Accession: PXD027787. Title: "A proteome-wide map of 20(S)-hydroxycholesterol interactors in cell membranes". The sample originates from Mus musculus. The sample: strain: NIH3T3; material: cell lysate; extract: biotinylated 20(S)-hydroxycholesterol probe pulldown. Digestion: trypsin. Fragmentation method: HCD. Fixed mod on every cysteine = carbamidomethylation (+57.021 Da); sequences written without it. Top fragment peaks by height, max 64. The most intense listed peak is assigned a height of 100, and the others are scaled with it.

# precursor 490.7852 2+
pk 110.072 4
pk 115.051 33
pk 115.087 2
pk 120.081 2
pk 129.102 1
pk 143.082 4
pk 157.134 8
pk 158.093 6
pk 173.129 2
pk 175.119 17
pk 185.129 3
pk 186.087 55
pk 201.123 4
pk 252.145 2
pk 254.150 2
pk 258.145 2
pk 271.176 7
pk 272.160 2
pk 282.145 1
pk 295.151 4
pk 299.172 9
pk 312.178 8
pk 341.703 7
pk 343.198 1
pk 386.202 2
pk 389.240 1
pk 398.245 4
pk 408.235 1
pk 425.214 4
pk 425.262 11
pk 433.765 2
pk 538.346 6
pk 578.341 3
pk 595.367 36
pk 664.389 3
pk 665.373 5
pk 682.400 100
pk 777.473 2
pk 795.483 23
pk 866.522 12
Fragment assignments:
- y1, 175.119
- y2, 312.178
- y3, 425.262
- y4, 538.346
- y5, 595.367
- y6, 682.400
- y6^2, 341.703
- y7, 795.483
- y7^2, 398.245
- y8, 866.522
- y8^2, 433.765
- b1, 115.051
- b2, 186.087
- b3, 299.172
- b4, 386.202
- y2-NH3, 295.151
- y3-NH3, 408.235
- y5-NH3, 578.341
- y6-H2O, 664.389
- y6-NH3, 665.373
- y7-H2O, 777.473
- y7-H2O^2, 389.240
- b5-H2O, 425.214
- a2, 158.093
- a3, 271.176
- int. AL-CO, 157.134
- int. LS-CO, 173.129
- int. AL, 185.129
- int. LS, 201.123
- int. ALS-H2O, 254.150
- int. LSG, 258.145
- int. ALS, 272.160
- immonium H, 110.072
First choice: [Carbamyl]-AALSGLLHR - 90%
Modifications: carbamylation on the N-terminus
Calculated mass: 979.5563 Da
Share of listed intensity explained: 96%
Protein match: Trifunctional enzyme subunit beta, mitochondrial (Hadhb, Q99JY0)
Precursor neutral mass: 979.556 Da